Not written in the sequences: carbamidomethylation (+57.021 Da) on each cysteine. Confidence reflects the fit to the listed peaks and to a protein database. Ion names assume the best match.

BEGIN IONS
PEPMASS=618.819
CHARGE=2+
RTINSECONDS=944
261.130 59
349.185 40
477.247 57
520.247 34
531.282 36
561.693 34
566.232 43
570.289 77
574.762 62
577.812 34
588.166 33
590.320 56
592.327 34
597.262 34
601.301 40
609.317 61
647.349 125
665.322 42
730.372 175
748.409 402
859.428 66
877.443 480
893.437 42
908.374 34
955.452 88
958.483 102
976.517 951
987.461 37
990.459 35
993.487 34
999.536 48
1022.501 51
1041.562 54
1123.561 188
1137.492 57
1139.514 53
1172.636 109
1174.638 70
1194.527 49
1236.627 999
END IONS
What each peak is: 261.130 b2 | 349.185 y3 | 477.247 y4 | 590.320 y5 | 647.349 y6 | 730.372 y7-H2O | 748.409 y7 | 859.428 y8-H2O | 877.443 y8 | 958.483 y9-H2O | 976.517 y9 | 1123.561 y10
Match: LM[+15.9949]VETGLQSSR
Probability: 0.99
Chemical formula: C50H89N15O19S
Explained intensity: 54%
Bonds covered: 8 of 10
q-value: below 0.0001
Neutral mass: 1235.623 Da
Stretches of unproven order: S9-R11

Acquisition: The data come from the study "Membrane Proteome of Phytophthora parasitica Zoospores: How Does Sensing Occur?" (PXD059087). Taxonomy: Phytophthora nicotianae. Digestion protease: trypsin. The measurements were made on timsTOF Pro.